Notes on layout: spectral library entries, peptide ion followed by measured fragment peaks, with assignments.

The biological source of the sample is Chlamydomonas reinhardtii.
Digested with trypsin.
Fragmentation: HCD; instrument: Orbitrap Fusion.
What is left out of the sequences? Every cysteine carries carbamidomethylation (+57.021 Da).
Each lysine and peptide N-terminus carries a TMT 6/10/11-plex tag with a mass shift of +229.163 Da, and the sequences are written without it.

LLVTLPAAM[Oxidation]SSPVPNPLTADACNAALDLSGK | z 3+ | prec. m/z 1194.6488
> 169.134   12%
> 173.463   7%
> 173.483   7%
> 183.149   5% int(LP-CO)
> 211.144   5% int(LP)
> 212.103   25% int(PN)
> 230.170   6% whole tag
> 240.134   7% int(PAA)
> 294.180   6% int(PVP)
> 309.156   8% int(PNP)
> 312.192   6% int(TLP)
> 343.254   8% b1
> 376.272   8% y1
> 387.170   9% int(PAAM[Oxidation])
> 394.245   6%
> 405.210   4%
> 422.242   10% int(PNPL)
> 433.298   19% y2
> 456.338   13% b2
> 469.321   6%
> 498.256   9% int(PLTAD)
> 504.837   9%
> 506.266   4%
> 520.329   28% y3
> 525.215   5%
> 543.227   4%
> 555.406   20% b3
> 578.856   5%
> 633.414   28% y4
> 638.449   7% b4-H2O
> 656.459   36% b4
> 709.354   8%
> 741.543   6% a5
> 748.442   32% y5
> 751.528   25% b5-H2O
> 757.356   6%
> 769.540   100% b5
> 861.523   28% y6
> 914.454   6%
> 914.986   7%
> 915.475   4%
> 923.483   16% y16++
> 932.564   33% y7
> 937.629   25% b7
> 938.618   11%
> 1003.598   18% y8
> 1008.665   25% b8
> 1020.522   4% y18-NH3++
> 1029.022   15% y18++
> 1029.529   24% y18++ isotope
> 1117.644   15% y9
> 1155.702   10% b9
> 1242.736   10% b10
> 1277.681   19% y10
> 1311.763   9% b11-H2O
> 1329.764   20% b11
> 1348.708   15% y11
> 1461.893   6% b13-CH4SO
> 1462.897   6% b13-CH4SO isotope
> 1463.735   16% y12
> 1525.892   22% b13
> 1534.791   13%
> 1636.840   6%
> 1930.927   4%
Match confidence: 0.99

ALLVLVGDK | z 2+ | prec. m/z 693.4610
> 120.080   11%
> 136.075   5%
> 159.091   4%
> 173.478   19%
> 175.118   7%
> 176.159   4%
> 229.165   5%
> 230.170   58% whole tag
> 248.180   7%
> 273.212   14% a1
> 301.207   49% b1
> 362.139   5%
> 376.276   98% y1
> 386.297   11% a2
> 414.291   67% b2
> 444.217   7%
> 491.306   14% y2
> 499.381   9% a3
> 526.372   4%
> 527.376   84% b3
> 537.318   7%
> 548.325   78% y3
> 561.358   6%
> 585.834   18%
> 598.452   6% a4
> 615.901   4%
> 626.444   89% b4
> 646.381   4%
> 647.396   61% y4
> 673.721   4%
> 684.451   9% p-H2O++
> 690.352   4%
> 721.389   4%
> 726.436   5%
> 739.530   92% b5
> 747.409   7%
> 760.479   89% y5
> 782.446   6%
> 791.414   11%
> 815.504   4%
> 820.431   9%
> 838.599   50% b6
> 848.420   5%
> 859.547   70% y6
> 861.457   26%
> 861.970   12%
> 895.616   9% b7
> 919.469   7%
> 922.463   8%
> 960.994   4%
> 962.031   4%
> 972.628   54% y7
> 973.644   15%
> 976.560   4%
> 1009.637   4%
> 1010.646   49% b8
> 1011.669   19%
> 1028.647   7%
> 1073.611   4%
> 1085.715   33% y8
> 1156.751   24%
> 1210.781   6%
> 1228.788   100%
> 1232.782   12%
Match confidence: 0.99